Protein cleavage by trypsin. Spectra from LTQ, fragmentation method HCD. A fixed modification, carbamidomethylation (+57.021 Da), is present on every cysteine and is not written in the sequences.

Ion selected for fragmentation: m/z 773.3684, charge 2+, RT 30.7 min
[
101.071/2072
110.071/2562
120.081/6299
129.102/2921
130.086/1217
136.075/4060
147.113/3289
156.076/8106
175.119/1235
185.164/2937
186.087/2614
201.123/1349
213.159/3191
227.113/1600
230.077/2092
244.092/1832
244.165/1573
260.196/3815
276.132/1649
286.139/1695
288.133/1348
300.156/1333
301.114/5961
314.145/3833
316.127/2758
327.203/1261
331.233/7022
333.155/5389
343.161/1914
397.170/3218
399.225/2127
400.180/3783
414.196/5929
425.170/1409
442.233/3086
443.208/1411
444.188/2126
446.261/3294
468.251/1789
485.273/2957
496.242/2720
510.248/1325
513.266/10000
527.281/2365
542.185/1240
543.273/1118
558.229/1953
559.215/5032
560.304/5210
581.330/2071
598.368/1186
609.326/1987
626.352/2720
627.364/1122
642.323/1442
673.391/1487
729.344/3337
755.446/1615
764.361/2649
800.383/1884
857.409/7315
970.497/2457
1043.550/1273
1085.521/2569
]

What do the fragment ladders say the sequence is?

For the precursor at m/z 773.3684 in charge state 2+, the neutral mass is 1544.722 Da.

y series, read from the C-terminus, beginning at water plus a proton (19.018):
y1 156.076: +137.058 = H
y2 227.113: +71.037 = A
y3 314.145: +87.032 = S
y(n) 642.323: +328.178 = a gap that this step does not resolve
y(n) 729.344: +87.021 = S
y(n) 800.383: +71.039 = A
y(n) 857.409: +57.026 = G
y(n) 970.497: +113.088 = L/I
y(n) 1085.521: +115.024 = D
From: last y ion; to: whole peptide (MH+); difference: 460.21 = a gap that this step does not resolve

Take a proton (1.007) as the start and read the b series from the N-terminus:
b2 186.087: +185.080 = a gap that could be A + N, or G + Q
b3 333.155: +147.068 = F

Across the two ladders, b 333.155 to the complement of y 1085.521: 128.06 = Q

From these steps alone: <gap 185.080>FQDLGAS<gap 328.178>SAH. Read L as L or I.

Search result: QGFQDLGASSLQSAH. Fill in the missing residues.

The gap of 185.080 is QG, calculated 185.080.
The gap of 328.178 is SLQ, calculated 328.175.
Peptide mass: 1544.722 Da (calculated).

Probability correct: 99%
Fragment annotation:
ion	m/z
y1 +H	156.076
y2 +A	227.113
y3 +S	314.145
y6 +SLQ	642.323
y7 +S	729.344
y8 +A	800.383
y9 +G	857.409
y10 +L	970.497
y11 +D	1085.521
b2 +QG	186.087
b3 +F	333.155
b3-NH3	316.127
b4-NH3	444.188
b5-H2O	558.229
b5-NH3	559.215
a1	101.071
prec-H2O++	764.361
internal DLG	286.139
internal QDLG	414.196
Imm-H	110.071
Imm-F	120.081